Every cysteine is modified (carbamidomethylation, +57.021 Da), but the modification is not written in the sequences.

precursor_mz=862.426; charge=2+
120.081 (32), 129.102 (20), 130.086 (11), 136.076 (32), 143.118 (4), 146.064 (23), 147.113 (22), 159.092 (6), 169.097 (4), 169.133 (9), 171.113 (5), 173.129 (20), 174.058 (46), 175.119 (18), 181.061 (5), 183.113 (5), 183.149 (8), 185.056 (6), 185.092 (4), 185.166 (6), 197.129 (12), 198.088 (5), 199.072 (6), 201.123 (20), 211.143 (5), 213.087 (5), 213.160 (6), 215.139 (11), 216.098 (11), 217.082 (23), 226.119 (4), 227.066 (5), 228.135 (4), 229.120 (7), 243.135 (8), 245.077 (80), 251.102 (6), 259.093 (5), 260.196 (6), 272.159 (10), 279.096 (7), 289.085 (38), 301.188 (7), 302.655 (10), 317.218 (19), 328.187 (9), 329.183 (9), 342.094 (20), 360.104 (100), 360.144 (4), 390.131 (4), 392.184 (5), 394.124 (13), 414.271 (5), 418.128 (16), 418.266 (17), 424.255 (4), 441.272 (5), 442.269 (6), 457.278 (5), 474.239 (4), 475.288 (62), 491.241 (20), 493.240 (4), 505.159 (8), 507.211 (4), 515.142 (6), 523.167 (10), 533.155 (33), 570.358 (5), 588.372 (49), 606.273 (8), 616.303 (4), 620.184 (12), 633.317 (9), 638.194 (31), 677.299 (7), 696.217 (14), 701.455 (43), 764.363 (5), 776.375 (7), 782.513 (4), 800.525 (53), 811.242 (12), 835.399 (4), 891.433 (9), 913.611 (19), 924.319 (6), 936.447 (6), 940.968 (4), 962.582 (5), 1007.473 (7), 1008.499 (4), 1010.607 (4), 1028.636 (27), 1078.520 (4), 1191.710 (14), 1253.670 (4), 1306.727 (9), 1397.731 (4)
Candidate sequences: {"[Acetyl]-MDEDYDIVILGTGLK": "99%"}
Modifications: acetylation on the N-terminus
Chemical formula: C76H122N16O27S
Calculated mass: 1722.8386 Da
Explained intensity: 72%
Bonds covered: 14 of 14
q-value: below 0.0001
Source protein: Rab GDP dissociation inhibitor (EmuJ_000767200, A0A068YD19)
Species: Echinococcus multilocularis
Neutral mass: 1722.837 Da
Fragment annotation: y(1) = 147.113, y(2) = 260.196, y(3) = 317.218, y(4) = 418.266, y(5) = 475.288, y(6) = 588.372, y(7) = 701.455, y(8) = 800.525, y(9) = 913.611, y(10) = 1028.636, y(11) = 1191.710, y(12) = 1306.727, b(1) = 174.058, b(2) = 289.085, b(3) = 418.128, b(4) = 533.155, b(5) = 696.217, b(6) = 811.242, y(1)-H2O = 129.102, y(1)-NH3 = 130.086, y(5)-H2O = 457.278, y(6)-H2O = 570.358, y(8)-H2O = 782.513, b(4)-H2O = 515.142, a(1) = 146.064, a(3) = 390.131, a(4) = 505.159, int(LG-CO) = 143.118, int(LG) = 171.113, int(IV-CO) = 185.166, int(GTG-H2O) = 198.088, int(DI-CO) = 201.123, int(IV) = 213.160, int(GTG) = 216.098, int(DE-CO) = 217.082, int(DE-H2O) = 227.066, int(DI) = 229.120, int(DE) = 245.077, int(DY-CO) = 251.102, int(LGT) = 272.159, int(DY) = 279.096, int(DIV) = 328.187, int(LGTG) = 329.183, int(DED-H2O) = 342.094, int(DED) = 360.104, int(YDI) = 392.184, int(DYD) = 394.124, int(DIVI) = 441.272, int(DYDI) = 507.211, int(DEDY) = 523.167, immonium Y = 136.076

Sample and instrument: Source organism: Echinococcus multilocularis. Conditions of this sample: material: metacestode vesicle tissue; method: nanoLC C18, Q Exactive, data-dependent label-free. enzyme=trypsin. MS/MS fragmentation: HCD.